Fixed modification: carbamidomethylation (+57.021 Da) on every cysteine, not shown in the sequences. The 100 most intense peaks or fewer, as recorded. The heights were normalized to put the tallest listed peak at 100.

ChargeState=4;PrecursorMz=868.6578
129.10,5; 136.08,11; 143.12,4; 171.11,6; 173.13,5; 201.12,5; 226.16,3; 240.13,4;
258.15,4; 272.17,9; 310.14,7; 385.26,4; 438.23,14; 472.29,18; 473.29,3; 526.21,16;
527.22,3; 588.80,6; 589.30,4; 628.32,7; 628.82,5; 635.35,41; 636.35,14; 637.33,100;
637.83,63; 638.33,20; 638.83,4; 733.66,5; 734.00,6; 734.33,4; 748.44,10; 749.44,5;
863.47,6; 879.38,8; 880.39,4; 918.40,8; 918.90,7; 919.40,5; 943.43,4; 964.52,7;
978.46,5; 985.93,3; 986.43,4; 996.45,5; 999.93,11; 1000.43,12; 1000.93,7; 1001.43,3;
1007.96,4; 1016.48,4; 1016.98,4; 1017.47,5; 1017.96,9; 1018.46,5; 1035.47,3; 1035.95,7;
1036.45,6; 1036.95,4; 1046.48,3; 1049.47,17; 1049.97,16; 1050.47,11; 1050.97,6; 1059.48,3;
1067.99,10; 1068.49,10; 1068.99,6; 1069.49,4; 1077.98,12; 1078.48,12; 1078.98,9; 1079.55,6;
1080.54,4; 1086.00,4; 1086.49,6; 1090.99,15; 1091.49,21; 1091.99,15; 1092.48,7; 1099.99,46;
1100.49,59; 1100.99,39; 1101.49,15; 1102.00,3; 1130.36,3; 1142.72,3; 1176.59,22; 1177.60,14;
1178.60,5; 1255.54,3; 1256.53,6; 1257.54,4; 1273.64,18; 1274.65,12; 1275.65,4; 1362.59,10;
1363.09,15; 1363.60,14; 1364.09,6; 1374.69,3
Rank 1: KPPDPDNDVYDFREM(ox)YVTPPDTDIYSIPR [high, 99%]
Mods: oxidation on M15
Chemical formula: C155H227N37O52S
Error: +1.3 ppm
Intensity explained: 82%
Backbone bonds with an ion: 17 of 28
Neutral mass: 3470.602 Da
Stretches of unproven order: K1-P2, P3-D4, P5-D8, Y10-D11, F12-M15, P20-D21, P28-R29
Peak identities: 136.08 is immonium Y; 173.13 is internal VT-CO; 201.12 is internal VT; 226.16 is b2; 272.17 is y2; 310.14 is internal PPD; 385.26 is y3; 438.23 is b4; 472.29 is y4; 473.29 is y4 isotope; 526.21 is internal PPDTD; 527.22 is internal PPDTD isotope; 588.80 is y10++; 589.30 is y10++ isotope; 628.32 is y11-H2O++; 628.82 is y11-H2O++ isotope; 635.35 is y5; 636.35 is y5 isotope; 637.33 is y11++; 637.83 is y11++ isotope; 638.33 is y11++ 2nd isotope; 638.83 is y11++ 3rd isotope; 733.66 is b18+++; 734.00 is b18+++ isotope; 734.33 is b18+++ 2nd isotope; 748.44 is y6; 749.44 is y6 isotope; 863.47 is y7; 879.38 is b8; 880.39 is b8 isotope; 918.40 is b15++; 918.90 is b15++ isotope; 919.40 is b15++ 2nd isotope; 964.52 is y8; 978.46 is b9; 999.93 is b16++; 1000.43 is b16++ isotope; 1000.93 is b16++ 2nd isotope; 1001.43 is b16++ 3rd isotope; 1049.47 is b17++; 1049.97 is b17++ isotope; 1050.47 is b17++ 2nd isotope; 1050.97 is b17++ 3rd isotope; 1090.99 is b18-H2O++; 1091.49 is b18-H2O++ isotope; 1091.99 is b18-H2O++ 2nd isotope; 1092.48 is b18-H2O++ 3rd isotope; 1099.99 is b18++; 1100.49 is b18++ isotope; 1100.99 is b18++ 2nd isotope; 1101.49 is b18++ 3rd isotope; 1176.59 is y10; 1177.60 is y10 isotope; 1178.60 is y10 2nd isotope; 1256.53 is b11; 1257.54 is b11 isotope; 1273.64 is y11; 1274.65 is y11 isotope; 1275.65 is y11 2nd isotope; 1362.59 is b23++; 1363.09 is b23++ isotope; 1363.60 is b23++ 2nd isotope; 1364.09 is b23++ 3rd isotope; 1374.69 is y12

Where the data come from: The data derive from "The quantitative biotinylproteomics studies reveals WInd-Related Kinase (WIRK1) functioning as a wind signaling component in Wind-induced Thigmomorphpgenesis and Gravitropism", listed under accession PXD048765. Sampled organism(s): Arabidopsis thaliana. Analysis was carried out on Orbitrap Fusion Lumos.